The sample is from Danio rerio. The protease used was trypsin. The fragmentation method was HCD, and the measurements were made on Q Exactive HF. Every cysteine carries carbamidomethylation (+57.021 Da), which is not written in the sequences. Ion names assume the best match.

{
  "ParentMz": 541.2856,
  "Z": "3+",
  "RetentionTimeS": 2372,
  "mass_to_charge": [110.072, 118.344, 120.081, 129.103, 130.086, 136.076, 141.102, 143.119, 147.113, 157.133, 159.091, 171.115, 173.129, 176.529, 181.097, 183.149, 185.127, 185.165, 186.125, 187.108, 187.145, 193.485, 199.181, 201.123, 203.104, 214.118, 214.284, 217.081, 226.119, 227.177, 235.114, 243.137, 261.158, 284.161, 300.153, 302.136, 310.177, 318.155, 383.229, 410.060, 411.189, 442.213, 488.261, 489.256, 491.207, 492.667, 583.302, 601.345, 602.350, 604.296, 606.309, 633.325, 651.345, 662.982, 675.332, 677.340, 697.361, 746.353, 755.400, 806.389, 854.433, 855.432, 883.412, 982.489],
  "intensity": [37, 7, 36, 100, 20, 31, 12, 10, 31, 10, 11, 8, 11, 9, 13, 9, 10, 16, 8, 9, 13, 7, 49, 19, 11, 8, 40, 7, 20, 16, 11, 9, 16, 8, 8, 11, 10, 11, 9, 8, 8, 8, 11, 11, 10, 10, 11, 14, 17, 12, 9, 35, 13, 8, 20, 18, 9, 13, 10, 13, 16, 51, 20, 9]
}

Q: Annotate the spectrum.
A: 147.113 (y(1)), 310.177 (y(2)), 583.302 (y(4)), 746.353 (y(5)), 883.412 (y(6)), 442.213 (y(6)^2+), 982.489 (y(7)), 633.325 (y(10)^2+), 697.361 (y(11)^2+), 129.103 (y(1)-H2O), 130.086 (y(1)-NH3), 201.123 (a(2)), 284.161 (int(PSV)), 383.229 (int(PSVV)), 110.072 (H immonium), 136.076 (Y immonium)

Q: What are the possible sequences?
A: LDKPSVVHYICYK
Assignment confidence: very high, 99%